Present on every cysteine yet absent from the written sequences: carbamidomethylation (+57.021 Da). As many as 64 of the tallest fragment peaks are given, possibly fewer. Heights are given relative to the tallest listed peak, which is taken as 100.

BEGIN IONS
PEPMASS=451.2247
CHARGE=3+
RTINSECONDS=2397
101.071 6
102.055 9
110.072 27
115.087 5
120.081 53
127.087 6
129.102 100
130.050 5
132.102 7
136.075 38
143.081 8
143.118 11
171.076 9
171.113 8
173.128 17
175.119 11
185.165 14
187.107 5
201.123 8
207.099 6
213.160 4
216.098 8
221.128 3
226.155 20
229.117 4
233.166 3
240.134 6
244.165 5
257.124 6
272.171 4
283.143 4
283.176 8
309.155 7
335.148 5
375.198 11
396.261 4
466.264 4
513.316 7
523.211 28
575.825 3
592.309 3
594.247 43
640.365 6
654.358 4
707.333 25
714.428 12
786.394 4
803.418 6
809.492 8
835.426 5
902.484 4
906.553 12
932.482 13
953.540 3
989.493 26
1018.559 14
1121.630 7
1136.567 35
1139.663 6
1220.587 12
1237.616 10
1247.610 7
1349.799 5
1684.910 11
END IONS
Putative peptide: NTFGPKIAGMCR (99%)
Molecular formula: C57H94N18O16S2
Calculated mass: 1350.6537 Da
Precursor mass error: -1.0 ppm
Intensity explained: 37%
Organism: Mus musculus
Precursor neutral mass: 1350.652 Da
Fragment annotation: y1 (175.119); y2 (335.148); y4 (523.211); y5 (594.247); y6 (707.333); y7 (835.426); y8 (932.482); y9 (989.493); y10 (1136.567); y11 (1237.616); b2 (216.098); y11-NH3 (1220.587); internal GPK (283.176); internal GPKI (396.261); F immonium (120.081)

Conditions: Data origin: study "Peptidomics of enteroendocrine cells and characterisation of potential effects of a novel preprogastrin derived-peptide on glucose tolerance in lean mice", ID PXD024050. The sample originates from Mus musculus. No protease was used to prepare these peptides. The mass spectrometer was Q Exactive.